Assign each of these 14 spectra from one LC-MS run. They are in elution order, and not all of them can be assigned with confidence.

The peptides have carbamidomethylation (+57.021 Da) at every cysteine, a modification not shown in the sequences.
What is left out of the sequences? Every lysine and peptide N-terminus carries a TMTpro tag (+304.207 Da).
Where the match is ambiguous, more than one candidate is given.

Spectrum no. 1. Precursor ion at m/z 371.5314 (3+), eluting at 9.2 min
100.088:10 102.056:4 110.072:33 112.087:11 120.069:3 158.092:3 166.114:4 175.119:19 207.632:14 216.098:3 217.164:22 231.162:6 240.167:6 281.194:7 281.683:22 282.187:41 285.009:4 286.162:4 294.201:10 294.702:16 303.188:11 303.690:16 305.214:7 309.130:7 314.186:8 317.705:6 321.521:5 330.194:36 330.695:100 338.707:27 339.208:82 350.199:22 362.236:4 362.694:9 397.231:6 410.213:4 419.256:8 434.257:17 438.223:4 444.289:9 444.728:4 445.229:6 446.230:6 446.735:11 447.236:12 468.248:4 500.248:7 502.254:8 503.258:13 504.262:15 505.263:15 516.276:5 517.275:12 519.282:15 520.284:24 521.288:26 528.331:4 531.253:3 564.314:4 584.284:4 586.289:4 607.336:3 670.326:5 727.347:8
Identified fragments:
precursor-CH4SO+++: 350.20
y(1)+: 175.12
imm R-NH3: 112.09
b(2)+: 419.26
tag ion: 305.21
b(1)+: 362.24
imm E: 102.06
y(2)++: 166.11
y(1)-NH3+: 158.09
Leading candidate: GGSEM[Oxidation]RR
P(correct): 45%

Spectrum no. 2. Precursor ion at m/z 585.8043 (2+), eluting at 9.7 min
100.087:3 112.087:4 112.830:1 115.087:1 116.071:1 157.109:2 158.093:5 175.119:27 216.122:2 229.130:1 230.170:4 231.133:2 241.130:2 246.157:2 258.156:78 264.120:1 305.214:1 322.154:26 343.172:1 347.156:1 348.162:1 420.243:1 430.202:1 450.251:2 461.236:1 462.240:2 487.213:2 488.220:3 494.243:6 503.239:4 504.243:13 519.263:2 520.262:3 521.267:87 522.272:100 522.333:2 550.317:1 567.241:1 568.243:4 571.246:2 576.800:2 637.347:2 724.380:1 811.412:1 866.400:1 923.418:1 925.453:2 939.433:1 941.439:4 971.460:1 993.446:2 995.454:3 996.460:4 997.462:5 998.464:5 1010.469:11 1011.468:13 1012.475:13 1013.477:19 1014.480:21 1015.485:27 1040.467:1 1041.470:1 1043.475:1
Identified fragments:
y(1)+: 175.12
y(1)-NH3+: 158.09
imm R-NH3: 112.09
precursor-H2O++: 576.80
b(7)+: 925.45
y(2)+: 246.16
b(4)+: 637.35
y(1)-H2O+: 157.11
y(2)-NH3+: 229.13
b(5)+: 724.38
y(3)-NH3+: 343.17
y(4)-NH3+: 430.20
b(3)+: 550.32
b(6)+: 811.41
tag ion: 305.21
Leading candidate: GSTSSSNAR
P(correct): 90%
Formula: C39[13C]7H80N14[15N]2O19 | Calculated monoisotopic mass: 1169.5961 Da | Mass error: -1.8 ppm

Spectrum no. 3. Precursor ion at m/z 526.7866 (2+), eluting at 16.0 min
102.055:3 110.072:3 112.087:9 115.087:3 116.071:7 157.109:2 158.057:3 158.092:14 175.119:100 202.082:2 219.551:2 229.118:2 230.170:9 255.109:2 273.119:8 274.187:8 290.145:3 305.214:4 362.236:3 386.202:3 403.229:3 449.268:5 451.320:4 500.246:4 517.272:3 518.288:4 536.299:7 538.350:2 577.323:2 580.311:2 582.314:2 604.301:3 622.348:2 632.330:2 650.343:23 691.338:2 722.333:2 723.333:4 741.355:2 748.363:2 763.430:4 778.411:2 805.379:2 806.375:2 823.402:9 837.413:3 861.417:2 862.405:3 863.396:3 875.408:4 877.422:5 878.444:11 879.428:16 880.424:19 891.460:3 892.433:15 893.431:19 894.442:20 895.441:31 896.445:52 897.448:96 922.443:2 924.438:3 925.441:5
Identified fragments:
y(1)+: 175.12
b(4)+: 650.34
y(1)-NH3+: 158.09
imm R-NH3: 112.09
y(2)-NH3+: 273.12
b(3)+: 536.30
b(2)+: 449.27
b(5)+: 763.43
y(4)-NH3+: 500.25
b(3)-H2O+: 518.29
tag ion: 305.21
y(2)+: 290.15
y(3)+: 403.23
y(3)-NH3+: 386.20
b(1)+: 362.24
y(5)+: 604.30
y(4)+: 517.27
a(4)+: 622.35
y(1)-H2O+: 157.11
b(4)-H2O+: 632.33
y(6)+: 691.34
Leading candidate: GSSNLDR
P(correct): 95%
Formula: C36[13C]7H74N12[15N]2O16 | Calculated monoisotopic mass: 1051.5583 Da | Mass error: +0.4 ppm

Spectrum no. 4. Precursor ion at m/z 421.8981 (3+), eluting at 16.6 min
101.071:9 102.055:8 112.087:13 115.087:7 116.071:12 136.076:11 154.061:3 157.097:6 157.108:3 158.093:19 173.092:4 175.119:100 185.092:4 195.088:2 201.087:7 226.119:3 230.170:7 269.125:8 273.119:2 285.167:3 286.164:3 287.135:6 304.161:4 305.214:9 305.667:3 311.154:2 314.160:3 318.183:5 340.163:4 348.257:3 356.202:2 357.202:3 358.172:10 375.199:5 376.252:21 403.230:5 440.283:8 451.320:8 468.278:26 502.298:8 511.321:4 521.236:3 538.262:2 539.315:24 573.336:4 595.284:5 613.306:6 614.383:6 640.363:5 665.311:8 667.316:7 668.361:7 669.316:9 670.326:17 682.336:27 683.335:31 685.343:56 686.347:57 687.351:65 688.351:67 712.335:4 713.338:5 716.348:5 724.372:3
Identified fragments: none
Leading candidate: no confident match

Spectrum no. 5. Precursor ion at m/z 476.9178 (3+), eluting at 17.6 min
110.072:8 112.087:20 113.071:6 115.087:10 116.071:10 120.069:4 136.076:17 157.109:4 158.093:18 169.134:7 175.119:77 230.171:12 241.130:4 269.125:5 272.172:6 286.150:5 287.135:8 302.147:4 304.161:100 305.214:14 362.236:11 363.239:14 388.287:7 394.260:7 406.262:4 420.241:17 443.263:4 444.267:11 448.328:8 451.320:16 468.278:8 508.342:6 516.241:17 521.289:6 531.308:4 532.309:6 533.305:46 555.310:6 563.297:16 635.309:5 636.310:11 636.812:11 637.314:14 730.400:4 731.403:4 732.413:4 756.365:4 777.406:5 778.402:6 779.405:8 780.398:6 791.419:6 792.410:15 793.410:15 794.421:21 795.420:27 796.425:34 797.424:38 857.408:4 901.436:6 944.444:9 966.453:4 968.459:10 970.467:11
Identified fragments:
y(2)+: 304.16
y(1)+: 175.12
imm R-NH3: 112.09
y(1)-NH3+: 158.09
y(4)+: 516.24
imm Y: 136.08
b(7)++: 563.30
tag ion: 305.21
y(8)-NH3+: 944.44
b(1)+: 468.28
y(2)-NH3+: 287.14
b(2)+: 555.31
y(2)-H2O+: 286.15
y(6)-NH3+: 756.37
y(1)-H2O+: 157.11
y(7)-NH3+: 857.41
Leading candidate: YSTTRPDER
P(correct): 90%
Formula: C54[13C]7H98N16[15N]2O21 | Calculated monoisotopic mass: 1427.7329 Da | Mass error: -1.0 ppm

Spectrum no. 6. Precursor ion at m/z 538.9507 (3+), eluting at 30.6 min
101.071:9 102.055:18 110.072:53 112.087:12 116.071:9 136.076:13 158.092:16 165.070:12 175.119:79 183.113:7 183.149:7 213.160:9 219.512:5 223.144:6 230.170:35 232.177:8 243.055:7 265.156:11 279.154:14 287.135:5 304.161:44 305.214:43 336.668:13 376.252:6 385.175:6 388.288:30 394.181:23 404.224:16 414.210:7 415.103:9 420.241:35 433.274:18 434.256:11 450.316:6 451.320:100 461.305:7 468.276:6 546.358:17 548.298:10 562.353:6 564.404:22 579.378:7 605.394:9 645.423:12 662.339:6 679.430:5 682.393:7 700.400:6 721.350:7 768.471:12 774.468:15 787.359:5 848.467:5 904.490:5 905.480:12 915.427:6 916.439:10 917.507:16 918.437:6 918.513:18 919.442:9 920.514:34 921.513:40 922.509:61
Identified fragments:
y(1)+: 451.32
tag ion: 305.21
y(2)+: 564.40
imm E: 102.06
b(1)+: 434.26
b(2)+: 548.30
b(4)+: 662.34
y(3)+: 679.43
Leading candidate: ENGGNCDIK
P(correct): 95%
Formula: C54[13C]14H113N15[15N]4O23S | Calculated monoisotopic mass: 1613.8329 Da | Mass error: -1.6 ppm

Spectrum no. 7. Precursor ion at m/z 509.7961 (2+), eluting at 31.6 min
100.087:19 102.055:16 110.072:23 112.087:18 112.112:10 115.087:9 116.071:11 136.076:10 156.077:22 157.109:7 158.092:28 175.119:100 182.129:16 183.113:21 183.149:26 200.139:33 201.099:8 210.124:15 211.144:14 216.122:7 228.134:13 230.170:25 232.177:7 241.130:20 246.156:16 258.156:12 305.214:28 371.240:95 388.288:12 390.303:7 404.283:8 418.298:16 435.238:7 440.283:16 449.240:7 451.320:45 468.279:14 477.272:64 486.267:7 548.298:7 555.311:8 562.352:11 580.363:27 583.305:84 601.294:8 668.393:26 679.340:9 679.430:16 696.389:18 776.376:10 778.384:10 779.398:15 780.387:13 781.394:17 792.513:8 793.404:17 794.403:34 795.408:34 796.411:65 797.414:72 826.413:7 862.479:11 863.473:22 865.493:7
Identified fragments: none
Leading candidate: no confident match

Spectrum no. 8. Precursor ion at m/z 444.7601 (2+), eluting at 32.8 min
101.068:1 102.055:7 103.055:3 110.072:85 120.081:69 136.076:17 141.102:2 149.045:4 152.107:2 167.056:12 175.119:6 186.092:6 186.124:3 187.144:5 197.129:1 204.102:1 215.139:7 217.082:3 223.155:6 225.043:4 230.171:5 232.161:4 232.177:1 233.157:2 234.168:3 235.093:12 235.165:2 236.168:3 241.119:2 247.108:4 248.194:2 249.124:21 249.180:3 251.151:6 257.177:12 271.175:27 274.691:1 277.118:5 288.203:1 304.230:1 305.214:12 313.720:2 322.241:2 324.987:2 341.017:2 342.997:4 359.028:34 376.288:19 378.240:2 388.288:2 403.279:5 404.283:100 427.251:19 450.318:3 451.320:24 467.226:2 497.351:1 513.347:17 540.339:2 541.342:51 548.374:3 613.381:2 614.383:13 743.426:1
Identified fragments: none
Leading candidate: none found

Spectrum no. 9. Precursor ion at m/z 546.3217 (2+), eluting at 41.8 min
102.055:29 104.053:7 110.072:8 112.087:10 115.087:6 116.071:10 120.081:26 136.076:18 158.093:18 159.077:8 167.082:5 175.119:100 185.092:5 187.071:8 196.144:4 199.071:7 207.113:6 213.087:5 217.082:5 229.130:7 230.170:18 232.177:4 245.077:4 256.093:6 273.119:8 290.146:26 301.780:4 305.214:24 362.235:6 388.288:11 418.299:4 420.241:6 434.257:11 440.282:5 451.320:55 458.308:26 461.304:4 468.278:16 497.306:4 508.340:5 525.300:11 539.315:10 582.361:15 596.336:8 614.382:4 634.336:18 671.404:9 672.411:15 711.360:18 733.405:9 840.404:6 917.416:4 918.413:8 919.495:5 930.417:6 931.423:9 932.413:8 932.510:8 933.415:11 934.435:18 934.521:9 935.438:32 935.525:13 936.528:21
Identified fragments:
y(1)+: 175.12
y(4)+: 458.31
tag ion: 305.21
y(1)-NH3+: 158.09
b(3)+: 634.34
imm R-NH3: 112.09
b(4)+: 733.41
y(2)-NH3+: 229.13
b(1)+: 420.24
Leading candidate: DVDVIAR
P(correct): 50%

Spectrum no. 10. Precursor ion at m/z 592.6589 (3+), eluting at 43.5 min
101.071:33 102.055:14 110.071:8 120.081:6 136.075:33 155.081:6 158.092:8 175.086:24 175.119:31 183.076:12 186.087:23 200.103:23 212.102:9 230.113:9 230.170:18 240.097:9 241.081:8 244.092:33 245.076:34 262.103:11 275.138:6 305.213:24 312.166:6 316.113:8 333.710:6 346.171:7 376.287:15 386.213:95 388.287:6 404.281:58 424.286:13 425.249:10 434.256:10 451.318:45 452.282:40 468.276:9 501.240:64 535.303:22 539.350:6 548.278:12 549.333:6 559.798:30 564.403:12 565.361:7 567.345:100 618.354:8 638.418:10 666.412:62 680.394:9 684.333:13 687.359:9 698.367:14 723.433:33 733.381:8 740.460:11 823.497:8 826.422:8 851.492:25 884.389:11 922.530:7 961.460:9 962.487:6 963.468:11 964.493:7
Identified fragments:
y(1)+: 451.32
imm Y: 136.08
imm Q: 101.07
tag ion: 305.21
b(2)+: 535.30
b(3)+: 698.37
imm E: 102.06
y(2)+: 564.40
b(1)+: 434.26
b(4)+: 826.42
Leading candidate: ETYQEEQLK
P(correct): 75%

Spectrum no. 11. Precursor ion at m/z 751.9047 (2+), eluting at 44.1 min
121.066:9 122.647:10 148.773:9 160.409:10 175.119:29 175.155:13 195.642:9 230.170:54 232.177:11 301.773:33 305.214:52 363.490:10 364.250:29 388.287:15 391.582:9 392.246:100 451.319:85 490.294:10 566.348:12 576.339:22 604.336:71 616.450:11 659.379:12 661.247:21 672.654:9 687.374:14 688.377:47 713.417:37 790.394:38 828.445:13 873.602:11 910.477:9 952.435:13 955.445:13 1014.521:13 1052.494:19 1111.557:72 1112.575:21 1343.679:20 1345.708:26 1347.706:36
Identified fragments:
b(1)+: 392.25
y(1)+: 451.32
y(7)+: 1111.56
tag ion: 305.21
b(5)+: 790.39
y(3)+: 713.42
a(1)+: 364.25
internal PGEDFD: 661.25
b(7)+: 1052.49
y(6)+: 1014.52
y(4)+: 828.45
y(2)+: 566.35
Leading candidate: SPGEDFDK
P(correct): 95%
Formula: C54[13C]14H105N11[15N]4O22 | Calculated monoisotopic mass: 1501.7910 Da | Mass error: +2.6 ppm

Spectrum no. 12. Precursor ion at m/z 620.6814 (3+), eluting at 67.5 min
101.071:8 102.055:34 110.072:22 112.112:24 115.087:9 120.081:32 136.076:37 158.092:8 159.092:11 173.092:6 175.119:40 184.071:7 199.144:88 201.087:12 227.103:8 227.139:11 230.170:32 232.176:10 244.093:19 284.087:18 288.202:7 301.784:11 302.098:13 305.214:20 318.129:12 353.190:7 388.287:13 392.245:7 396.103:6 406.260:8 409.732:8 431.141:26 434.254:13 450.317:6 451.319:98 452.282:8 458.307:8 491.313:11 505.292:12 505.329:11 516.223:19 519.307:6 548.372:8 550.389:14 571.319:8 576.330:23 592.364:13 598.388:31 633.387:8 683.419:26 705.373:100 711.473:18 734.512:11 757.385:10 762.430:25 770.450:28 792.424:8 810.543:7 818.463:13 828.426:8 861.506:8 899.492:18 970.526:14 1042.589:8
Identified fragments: none
Leading candidate: no peptide assigned
Several fragments fit a peptide of similar m/z: EAAELAAESPQGILR, 3+, precursor 620.35. Ions: y(1)+ 175.12, y(2)+ 288.20, y(4)+ 458.31, b(2)+ 505.29, b(3)+ 576.33, y(6)+ 683.42, b(4)+ 705.37, y(7)+ 770.45, b(5)+ 818.46, y(8)+ 899.49, y(9)+ 970.53

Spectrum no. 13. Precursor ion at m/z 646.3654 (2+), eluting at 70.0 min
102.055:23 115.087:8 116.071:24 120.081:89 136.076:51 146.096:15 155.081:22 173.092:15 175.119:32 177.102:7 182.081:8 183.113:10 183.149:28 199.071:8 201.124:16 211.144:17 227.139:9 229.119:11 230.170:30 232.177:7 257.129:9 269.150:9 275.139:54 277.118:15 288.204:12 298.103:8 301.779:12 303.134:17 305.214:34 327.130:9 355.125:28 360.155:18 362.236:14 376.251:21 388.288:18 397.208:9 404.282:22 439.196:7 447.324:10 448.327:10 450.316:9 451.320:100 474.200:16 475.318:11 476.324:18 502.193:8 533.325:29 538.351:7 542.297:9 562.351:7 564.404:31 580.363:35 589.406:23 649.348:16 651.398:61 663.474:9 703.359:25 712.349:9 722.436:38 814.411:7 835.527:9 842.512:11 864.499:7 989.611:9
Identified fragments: none
Leading candidate: unknown

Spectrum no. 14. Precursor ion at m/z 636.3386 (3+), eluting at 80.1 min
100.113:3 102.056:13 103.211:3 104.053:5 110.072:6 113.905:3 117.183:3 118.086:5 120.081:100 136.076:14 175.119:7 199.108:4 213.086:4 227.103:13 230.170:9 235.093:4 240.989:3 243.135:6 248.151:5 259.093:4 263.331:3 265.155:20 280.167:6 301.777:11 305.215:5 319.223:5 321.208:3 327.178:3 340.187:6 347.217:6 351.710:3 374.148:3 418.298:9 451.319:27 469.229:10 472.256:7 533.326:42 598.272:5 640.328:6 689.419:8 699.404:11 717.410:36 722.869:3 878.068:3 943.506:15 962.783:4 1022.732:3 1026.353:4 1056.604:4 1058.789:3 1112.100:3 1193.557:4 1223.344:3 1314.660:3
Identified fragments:
imm F: 120.08
b(2)+: 533.33
b(4)+: 717.41
y(2)+: 265.16
b(6)+: 943.51
internal PE: 227.10
imm E: 102.06
b(4)-H2O+: 699.40
internal PELE: 469.23
b(1)+: 418.30
a(4)+: 689.42
internal PEL: 340.19
internal EL: 243.14
internal PELEE: 598.27
y(1)+: 118.09
tag ion: 305.22
internal EE: 259.09
internal DP: 213.09
internal PE-CO: 199.11
Leading candidate: LDPSPELEEASGIFV
P(correct): 98%
Formula: C80[13C]7H136N16[15N]2O29 | Calculated monoisotopic mass: 1905.9896 Da | Mass error: +2.3 ppm

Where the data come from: Sample source (organism): Arabidopsis thaliana. The sample: material: seedlings; medium: MS solid medium. The digesting enzyme was trypsin. Fragmentation: HCD; instrument: Q Exactive HF.